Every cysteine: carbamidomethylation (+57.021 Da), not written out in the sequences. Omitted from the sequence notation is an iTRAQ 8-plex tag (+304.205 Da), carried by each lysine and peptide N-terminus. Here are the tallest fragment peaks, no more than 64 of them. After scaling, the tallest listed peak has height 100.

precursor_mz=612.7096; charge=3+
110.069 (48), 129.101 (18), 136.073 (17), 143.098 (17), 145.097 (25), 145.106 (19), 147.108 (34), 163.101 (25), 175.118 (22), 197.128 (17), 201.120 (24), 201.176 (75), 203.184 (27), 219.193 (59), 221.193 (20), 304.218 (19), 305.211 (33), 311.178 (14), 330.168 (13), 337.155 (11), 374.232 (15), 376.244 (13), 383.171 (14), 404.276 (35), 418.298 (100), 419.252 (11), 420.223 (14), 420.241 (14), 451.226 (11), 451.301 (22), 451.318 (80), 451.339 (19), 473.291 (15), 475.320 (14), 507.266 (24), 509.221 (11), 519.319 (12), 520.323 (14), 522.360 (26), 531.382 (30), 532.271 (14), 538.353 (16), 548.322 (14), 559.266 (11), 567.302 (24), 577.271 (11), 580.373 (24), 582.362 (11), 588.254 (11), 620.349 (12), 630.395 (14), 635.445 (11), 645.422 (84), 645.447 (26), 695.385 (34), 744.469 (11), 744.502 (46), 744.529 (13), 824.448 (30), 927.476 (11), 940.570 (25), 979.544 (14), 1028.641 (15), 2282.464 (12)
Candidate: IINVLGNLDEK
P(correct): 0.99
Also possible: none close
PTMs: only the fixed ones
Formula: C68[13C]14H142N20[15N]2O24
Precursor mass error: +5.0 ppm
Bond coverage: 8 of 10
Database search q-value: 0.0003
Measured neutral mass: 1835.107 Da
Labelled peaks: y1 (451.318), y3 (695.385), y6 (979.544), b1 (418.298), b2 (531.382), b3 (645.422), b4 (744.502), b7 (1028.641), whole tag (305.211)

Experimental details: Sample: Arachis hypogaea. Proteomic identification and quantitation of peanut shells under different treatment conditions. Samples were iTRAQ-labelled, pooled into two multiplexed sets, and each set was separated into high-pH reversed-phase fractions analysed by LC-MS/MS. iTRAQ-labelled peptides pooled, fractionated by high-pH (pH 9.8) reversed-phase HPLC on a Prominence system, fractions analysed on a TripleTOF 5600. Conditions of this sample: run type: fraction series; material: shell; extract: high-pH reversed-phase peptide fraction; itraq channels: mixed treatment conditions. The peptides come from proteins digested with trypsin. The peptides were measured on TripleTOF 5600.